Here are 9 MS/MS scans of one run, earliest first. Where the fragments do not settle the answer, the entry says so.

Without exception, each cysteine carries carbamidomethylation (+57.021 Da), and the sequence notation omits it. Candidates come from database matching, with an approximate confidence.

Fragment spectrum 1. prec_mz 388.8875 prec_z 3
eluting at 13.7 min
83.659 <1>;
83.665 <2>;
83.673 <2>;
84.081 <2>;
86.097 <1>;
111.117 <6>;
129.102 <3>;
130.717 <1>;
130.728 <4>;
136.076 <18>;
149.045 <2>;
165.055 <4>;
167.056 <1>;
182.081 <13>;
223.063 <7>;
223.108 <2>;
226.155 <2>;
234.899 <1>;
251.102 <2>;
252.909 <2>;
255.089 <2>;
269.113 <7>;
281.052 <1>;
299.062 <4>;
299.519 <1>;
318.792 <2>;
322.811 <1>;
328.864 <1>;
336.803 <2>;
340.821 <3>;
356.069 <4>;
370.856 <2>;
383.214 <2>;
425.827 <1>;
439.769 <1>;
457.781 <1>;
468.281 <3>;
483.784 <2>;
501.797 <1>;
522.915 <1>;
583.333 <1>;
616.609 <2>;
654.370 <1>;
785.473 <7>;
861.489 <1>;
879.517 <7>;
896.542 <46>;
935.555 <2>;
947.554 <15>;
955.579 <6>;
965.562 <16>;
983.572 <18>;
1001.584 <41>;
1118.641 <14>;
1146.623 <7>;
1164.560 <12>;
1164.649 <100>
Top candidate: RKRETPKSY [90%]
Chemical formula: C50H85N17O15
Protein: Cyclin-dependent kinase 12 (CDK12, Q9NYV4)
Species: Homo sapiens
Identified fragments: {"84.081": "imm(K-NH3)", "136.076": "imm(Y)", "182.081": "y1", "251.102": "y2-H2O", "269.113": "y2", "383.214": "p-NH3 3+", "439.769": "b7-H2O 2+", "483.784": "b8-NH3 2+", "654.370": "b5-NH3", "879.517": "b7-NH3", "896.542": "b7", "955.579": "a8", "965.562": "b8-H2O", "983.572": "b8", "1164.649": "p"}

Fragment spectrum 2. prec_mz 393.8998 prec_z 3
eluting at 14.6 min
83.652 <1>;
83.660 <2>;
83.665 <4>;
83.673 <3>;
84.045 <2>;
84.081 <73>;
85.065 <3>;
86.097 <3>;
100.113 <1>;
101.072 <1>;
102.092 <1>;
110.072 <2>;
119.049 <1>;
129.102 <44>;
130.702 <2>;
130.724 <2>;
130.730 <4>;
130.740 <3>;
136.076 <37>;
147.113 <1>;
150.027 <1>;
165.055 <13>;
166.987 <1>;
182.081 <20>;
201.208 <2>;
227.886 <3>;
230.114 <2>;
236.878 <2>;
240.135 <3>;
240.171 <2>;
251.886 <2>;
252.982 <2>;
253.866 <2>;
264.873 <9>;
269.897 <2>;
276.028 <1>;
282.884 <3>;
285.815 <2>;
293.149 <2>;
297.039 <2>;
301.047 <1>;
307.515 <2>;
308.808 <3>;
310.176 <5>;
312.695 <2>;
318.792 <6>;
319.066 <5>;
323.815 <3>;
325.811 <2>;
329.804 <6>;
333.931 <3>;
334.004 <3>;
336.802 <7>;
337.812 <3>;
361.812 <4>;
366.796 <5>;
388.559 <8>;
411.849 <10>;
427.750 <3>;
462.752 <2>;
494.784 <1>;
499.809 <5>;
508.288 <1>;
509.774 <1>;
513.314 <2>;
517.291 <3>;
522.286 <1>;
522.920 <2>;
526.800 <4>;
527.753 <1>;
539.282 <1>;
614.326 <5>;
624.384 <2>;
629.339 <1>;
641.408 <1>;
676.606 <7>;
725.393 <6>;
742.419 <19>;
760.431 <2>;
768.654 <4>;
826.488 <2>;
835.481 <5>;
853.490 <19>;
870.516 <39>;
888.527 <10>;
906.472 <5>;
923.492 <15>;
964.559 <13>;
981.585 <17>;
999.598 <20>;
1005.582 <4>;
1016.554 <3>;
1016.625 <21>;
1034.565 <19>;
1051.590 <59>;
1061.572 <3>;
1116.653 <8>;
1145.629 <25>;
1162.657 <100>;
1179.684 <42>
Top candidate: KKIRDTQKY [99%]
Chemical formula: C52H90N16O15
Protein: RNA exonuclease 4 (REXO4, Q9GZR2)
Species: Homo sapiens
Identified fragments: {"84.045": "imm(Q-NH3)", "84.081": "imm(K-NH3)", "86.097": "imm(L/I)", "101.072": "imm(Q)", "129.102": "b2 2+", "136.076": "imm(Y)", "182.081": "y1", "240.171": "b2-NH3", "293.149": "y2-NH3", "310.176": "y2", "312.695": "b5-NH3 2+", "499.809": "b8 2+", "513.314": "internal-KIRD", "517.291": "y8-H2O 2+", "539.282": "y4", "624.384": "b5-NH3", "641.408": "b5", "853.490": "b7-NH3", "870.516": "b7", "906.472": "y7-NH3", "923.492": "y7", "981.585": "b8-NH3", "1034.565": "y8-NH3", "1051.590": "y8", "1179.684": "p"}

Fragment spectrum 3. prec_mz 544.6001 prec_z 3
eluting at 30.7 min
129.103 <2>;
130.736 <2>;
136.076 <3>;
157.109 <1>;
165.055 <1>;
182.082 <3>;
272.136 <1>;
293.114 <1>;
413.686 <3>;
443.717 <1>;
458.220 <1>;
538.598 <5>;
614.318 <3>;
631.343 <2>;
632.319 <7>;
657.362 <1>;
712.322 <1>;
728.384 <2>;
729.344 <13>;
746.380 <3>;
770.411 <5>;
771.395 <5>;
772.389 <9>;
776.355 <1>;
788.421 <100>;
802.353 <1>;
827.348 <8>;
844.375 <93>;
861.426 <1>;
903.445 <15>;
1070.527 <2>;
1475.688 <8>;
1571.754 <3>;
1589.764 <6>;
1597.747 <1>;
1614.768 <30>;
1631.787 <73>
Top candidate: [+42.0106]-MQRRDDPAARMSR [90%]
Chemical formula: C63H110N26O21S2
Protein: KH domain-containing, RNA-binding, signal transduction-associated protein 1 (KHDRBS1, Q07666)
Species: Homo sapiens
Identified fragments: {"157.109": "y1-H2O", "272.136": "internal-RD", "413.686": "b6-H2O 2+", "443.717": "y8-NH3 2+", "458.220": "b3", "538.598": "p-H2O 3+", "614.318": "b4", "712.322": "b5-NH3", "729.344": "b5", "770.411": "y7-H2O", "771.395": "y7-NH3", "788.421": "y7", "827.348": "b6-NH3", "844.375": "b6", "903.445": "y8", "1631.787": "p"}

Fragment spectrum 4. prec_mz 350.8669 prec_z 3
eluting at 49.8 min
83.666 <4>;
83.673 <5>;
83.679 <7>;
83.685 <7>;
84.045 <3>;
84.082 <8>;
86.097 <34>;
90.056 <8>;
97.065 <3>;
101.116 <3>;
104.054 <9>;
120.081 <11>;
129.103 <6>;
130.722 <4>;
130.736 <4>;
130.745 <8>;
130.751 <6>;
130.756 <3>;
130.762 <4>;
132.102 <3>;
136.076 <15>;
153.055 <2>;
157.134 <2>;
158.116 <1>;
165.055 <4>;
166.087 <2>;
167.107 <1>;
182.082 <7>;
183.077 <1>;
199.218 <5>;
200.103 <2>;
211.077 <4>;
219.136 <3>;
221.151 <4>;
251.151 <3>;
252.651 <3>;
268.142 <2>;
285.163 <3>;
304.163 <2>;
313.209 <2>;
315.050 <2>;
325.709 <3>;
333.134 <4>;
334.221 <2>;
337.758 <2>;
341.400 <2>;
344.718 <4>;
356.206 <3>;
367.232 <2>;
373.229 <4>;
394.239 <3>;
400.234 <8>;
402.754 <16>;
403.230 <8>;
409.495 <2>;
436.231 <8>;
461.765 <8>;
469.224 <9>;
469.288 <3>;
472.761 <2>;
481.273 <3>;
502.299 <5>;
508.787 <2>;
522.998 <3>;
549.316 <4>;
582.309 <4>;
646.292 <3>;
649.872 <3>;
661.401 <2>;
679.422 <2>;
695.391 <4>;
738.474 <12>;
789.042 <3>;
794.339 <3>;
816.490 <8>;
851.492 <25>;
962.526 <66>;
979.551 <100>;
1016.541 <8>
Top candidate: AQRLIRMY [99%]
Chemical formula: C46H79N15O11S
Protein: G patch domain-containing protein 3 (GPATCH3, Q96I76)
Species: Homo sapiens
Identified fragments: {"84.045": "imm(Q-NH3)", "86.097": "imm(L/I)", "104.054": "imm(M)", "136.076": "imm(Y)", "182.082": "y1", "183.077": "b2-NH3", "200.103": "b2", "356.206": "b3", "469.224": "y3", "469.288": "b4", "582.309": "y4", "695.391": "y5", "738.474": "b6", "851.492": "y6", "962.526": "y7-NH3", "979.551": "y7"}

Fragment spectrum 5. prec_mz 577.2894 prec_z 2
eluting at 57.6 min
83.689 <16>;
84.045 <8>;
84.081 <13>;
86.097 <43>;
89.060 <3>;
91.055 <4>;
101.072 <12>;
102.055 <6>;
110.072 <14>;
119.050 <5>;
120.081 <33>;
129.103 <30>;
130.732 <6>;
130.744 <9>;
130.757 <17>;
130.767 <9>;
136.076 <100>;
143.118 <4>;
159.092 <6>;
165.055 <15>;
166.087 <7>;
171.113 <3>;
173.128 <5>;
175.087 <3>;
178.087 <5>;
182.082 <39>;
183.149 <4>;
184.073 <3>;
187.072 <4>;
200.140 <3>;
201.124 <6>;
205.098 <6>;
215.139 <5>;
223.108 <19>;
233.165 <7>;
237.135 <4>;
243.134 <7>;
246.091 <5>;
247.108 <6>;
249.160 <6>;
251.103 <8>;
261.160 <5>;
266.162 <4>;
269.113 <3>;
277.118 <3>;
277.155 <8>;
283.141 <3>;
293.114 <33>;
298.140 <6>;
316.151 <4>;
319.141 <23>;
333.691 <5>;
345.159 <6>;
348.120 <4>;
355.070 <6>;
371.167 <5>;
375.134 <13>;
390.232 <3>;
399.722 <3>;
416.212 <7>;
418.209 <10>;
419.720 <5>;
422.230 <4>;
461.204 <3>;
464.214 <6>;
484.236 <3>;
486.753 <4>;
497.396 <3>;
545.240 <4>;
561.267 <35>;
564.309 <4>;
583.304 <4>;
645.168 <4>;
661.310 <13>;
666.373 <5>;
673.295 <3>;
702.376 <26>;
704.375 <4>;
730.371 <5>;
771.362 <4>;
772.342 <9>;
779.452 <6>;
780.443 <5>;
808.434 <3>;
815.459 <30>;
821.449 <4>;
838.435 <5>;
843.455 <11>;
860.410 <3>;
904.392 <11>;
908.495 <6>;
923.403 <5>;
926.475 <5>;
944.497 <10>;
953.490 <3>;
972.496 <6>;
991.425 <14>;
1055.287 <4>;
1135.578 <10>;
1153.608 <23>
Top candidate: HKAM[+15.9949]VFLEY [99%]
Chemical formula: C54H80N12O14S
Protein: Fatty acyl-CoA reductase 1 (FAR1, Q8WVX9)
Species: Homo sapiens
Identified fragments: {"84.045": "imm(E-H2O)", "84.081": "imm(K-NH3)", "86.097": "imm(L/I)", "102.055": "imm(E)", "110.072": "imm(H)", "120.081": "imm(F)", "136.076": "imm(Y)", "182.082": "y1", "266.162": "b2", "293.114": "y2-H2O", "422.230": "b7 2+", "484.236": "b4", "486.753": "b8 2+", "583.304": "b5", "666.373": "b6-CH4SO", "702.376": "a6", "730.371": "b6", "779.452": "b7-CH4SO", "815.459": "a7", "843.455": "b7", "908.495": "b8-CH4SO", "972.496": "b8"}

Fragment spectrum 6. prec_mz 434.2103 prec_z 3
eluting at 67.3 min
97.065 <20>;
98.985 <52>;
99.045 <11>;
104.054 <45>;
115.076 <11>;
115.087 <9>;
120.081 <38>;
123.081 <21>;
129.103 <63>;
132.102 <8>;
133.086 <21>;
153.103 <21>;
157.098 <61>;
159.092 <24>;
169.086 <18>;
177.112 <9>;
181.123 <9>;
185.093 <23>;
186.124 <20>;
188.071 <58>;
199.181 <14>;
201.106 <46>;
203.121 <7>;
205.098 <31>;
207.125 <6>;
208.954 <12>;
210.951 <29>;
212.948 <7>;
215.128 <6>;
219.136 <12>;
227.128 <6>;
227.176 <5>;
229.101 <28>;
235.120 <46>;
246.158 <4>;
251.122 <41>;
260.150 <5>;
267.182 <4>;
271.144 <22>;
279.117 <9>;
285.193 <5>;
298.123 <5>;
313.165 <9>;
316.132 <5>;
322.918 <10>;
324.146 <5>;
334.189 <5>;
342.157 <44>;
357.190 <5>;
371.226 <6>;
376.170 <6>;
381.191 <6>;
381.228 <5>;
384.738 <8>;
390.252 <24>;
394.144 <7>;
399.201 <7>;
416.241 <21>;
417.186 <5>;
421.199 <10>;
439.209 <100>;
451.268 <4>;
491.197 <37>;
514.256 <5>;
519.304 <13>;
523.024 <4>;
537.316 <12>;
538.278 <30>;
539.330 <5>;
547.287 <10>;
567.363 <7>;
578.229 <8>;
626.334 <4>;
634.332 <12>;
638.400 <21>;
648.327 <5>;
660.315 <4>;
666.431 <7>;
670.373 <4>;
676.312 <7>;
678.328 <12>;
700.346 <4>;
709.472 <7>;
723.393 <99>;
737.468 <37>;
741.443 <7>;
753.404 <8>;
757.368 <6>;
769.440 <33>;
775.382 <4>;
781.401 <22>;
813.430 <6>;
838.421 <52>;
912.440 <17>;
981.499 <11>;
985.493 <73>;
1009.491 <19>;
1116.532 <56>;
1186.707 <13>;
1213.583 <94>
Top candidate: SPMFDGKVPHW [99%]
Chemical formula: C61H85N15O15S
Protein: Poly [ADP-ribose] polymerase 1 (PARP1, P09874)
Species: Homo sapiens
Identified fragments: {"104.054": "imm(M)", "120.081": "imm(F)", "157.098": "a2", "159.092": "imm(W)", "185.093": "b2", "186.124": "internal-GK", "201.106": "internal-PM-CO", "205.098": "y1", "207.125": "internal-PH-CO", "229.101": "internal-PM", "235.120": "internal-PH", "251.122": "internal-MF-CO", "279.117": "internal-MF", "285.193": "internal-GKV", "298.123": "b3-H2O", "316.132": "b3", "324.146": "y2-H2O", "334.189": "internal-VPH", "342.157": "y2", "376.170": "internal-PMF", "394.144": "internal-MFD", "421.199": "y3-H2O", "439.209": "y3", "491.197": "internal-PMFD", "538.278": "y4", "578.229": "b5", "676.312": "internal-PMFDGK", "723.393": "y6", "838.421": "y7", "985.493": "y8", "1116.532": "y9", "1213.583": "y10"}

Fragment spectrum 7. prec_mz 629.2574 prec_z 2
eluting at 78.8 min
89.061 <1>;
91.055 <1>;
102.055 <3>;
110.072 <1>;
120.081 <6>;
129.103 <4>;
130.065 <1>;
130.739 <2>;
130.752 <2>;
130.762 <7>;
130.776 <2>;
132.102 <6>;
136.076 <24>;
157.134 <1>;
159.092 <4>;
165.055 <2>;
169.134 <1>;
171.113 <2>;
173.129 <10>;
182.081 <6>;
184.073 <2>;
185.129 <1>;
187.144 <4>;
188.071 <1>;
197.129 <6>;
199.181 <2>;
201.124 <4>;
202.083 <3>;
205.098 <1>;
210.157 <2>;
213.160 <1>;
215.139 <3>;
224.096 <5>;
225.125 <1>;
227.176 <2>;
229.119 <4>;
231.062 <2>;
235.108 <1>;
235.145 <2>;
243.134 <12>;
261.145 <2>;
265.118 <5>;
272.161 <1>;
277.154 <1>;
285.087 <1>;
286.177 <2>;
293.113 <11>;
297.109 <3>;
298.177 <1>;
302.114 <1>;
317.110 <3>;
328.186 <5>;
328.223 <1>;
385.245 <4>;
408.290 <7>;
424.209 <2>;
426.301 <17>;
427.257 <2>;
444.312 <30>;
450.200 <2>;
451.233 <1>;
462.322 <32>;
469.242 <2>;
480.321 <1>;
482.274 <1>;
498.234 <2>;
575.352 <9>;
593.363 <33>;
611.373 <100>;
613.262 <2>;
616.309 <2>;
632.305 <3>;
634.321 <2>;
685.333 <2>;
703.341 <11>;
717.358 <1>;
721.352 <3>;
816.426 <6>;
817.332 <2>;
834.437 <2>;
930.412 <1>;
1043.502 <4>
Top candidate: NSDFPVWDDY [55%]
Identified fragments: {"120.081": "imm(F)", "136.076": "imm(Y)", "159.092": "imm(W)", "182.081": "y1", "184.073": "b2-H2O", "202.083": "b2", "297.109": "y2", "317.110": "b3"}

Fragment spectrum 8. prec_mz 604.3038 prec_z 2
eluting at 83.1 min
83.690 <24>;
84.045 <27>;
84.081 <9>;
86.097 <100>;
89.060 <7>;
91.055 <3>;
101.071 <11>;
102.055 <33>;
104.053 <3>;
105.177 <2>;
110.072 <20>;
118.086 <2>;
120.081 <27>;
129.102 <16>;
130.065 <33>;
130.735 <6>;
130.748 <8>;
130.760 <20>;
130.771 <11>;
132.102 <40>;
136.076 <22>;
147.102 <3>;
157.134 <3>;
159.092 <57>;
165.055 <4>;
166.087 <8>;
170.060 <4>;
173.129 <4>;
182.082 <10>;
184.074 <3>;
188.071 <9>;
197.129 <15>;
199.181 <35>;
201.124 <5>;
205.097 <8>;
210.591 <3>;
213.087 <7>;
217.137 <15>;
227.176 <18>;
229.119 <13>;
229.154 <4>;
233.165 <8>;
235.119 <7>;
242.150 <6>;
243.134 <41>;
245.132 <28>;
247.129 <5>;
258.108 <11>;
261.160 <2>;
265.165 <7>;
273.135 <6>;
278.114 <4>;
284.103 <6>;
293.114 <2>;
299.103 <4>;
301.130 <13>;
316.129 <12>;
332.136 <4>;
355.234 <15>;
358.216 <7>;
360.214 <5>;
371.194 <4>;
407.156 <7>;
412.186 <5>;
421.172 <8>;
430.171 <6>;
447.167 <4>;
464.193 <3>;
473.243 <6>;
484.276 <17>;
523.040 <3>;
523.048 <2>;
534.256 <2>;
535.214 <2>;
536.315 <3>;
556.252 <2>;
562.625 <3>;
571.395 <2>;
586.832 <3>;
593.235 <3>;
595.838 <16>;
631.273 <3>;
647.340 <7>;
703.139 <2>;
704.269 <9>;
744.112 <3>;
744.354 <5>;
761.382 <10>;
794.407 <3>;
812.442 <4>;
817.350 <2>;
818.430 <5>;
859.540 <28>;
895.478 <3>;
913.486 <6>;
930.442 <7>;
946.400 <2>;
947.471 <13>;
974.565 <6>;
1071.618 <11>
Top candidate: LLQEYNWEL [99%]
Chemical formula: C57H82N12O17
Protein: Glutamate decarboxylase 2 (GAD2, Q05329)
Species: Homo sapiens
Identified fragments: {"84.045": "imm(E-H2O)", "86.097": "imm(L/I)", "101.071": "imm(Q)", "102.055": "imm(E)", "132.102": "y1", "136.076": "imm(Y)", "159.092": "imm(W)", "199.181": "a2", "227.176": "b2", "243.134": "y2-H2O", "355.234": "b3", "371.194": "internal-LQE", "407.156": "internal-EYN", "421.172": "internal-QEY", "430.171": "internal-NWE", "464.193": "internal-YNW", "484.276": "b4", "534.256": "internal-LQEY", "535.214": "internal-QEYN", "593.235": "internal-EYNW", "647.340": "b5", "744.354": "b6-NH3", "761.382": "b6", "930.442": "b7-NH3", "947.471": "b7"}

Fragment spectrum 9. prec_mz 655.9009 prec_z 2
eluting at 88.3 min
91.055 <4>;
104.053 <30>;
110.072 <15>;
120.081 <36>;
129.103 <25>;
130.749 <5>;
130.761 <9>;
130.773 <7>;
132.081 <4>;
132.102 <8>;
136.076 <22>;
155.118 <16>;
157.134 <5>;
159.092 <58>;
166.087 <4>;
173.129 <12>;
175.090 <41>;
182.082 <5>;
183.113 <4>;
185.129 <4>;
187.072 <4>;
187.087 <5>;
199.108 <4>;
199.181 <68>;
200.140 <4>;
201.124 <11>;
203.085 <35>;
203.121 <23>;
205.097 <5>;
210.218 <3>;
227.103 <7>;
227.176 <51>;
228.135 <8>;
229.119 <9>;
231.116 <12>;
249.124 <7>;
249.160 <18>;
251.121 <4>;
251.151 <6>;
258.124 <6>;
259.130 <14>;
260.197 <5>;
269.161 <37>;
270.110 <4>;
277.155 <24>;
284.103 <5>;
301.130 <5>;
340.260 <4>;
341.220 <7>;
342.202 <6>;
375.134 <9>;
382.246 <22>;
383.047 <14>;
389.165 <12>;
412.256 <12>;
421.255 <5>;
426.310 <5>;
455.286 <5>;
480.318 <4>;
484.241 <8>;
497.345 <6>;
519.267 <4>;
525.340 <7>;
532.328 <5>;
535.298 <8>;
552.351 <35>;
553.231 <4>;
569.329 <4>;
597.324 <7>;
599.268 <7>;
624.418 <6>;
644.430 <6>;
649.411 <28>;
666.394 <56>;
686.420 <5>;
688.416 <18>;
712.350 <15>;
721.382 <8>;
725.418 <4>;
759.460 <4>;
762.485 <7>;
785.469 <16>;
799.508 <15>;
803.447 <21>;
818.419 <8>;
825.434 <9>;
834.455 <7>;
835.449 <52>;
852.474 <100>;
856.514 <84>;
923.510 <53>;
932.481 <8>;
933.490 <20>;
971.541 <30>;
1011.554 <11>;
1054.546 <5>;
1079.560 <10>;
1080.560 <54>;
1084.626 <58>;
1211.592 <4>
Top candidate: LLLDPDTAVLKL [99%]
Chemical formula: C61H107N13O18
Protein: Glycogen synthase kinase-3 beta (GSK3B, P49841)
Species: Homo sapiens
Identified fragments: {"132.102": "y1", "199.181": "a2", "227.176": "b2", "260.197": "y2", "340.260": "b3", "455.286": "b4", "644.430": "y6", "759.460": "y7", "856.514": "y8", "971.541": "y9", "1084.626": "y10"}
Apparently also in the isolation window: VMFEDGVLMRL (2+), giving b2 231.116, y4 532.328, y6 688.416, y7 803.447, y8 932.481, y9 1079.560

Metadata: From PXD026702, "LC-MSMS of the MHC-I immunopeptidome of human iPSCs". The sample was taken from Homo sapiens. Cell pellets lysed in detergent buffer, MHC-I complexes immunoprecipitated with W6/32 beads, acid-eluted, peptides desalted on C18 stage tips; nanoLC C18 (56 or 106 min gradient) on Q Exactive HF, positive mode, top-20 DDA. No protease was added before measurement. Data were collected on Q Exactive HF.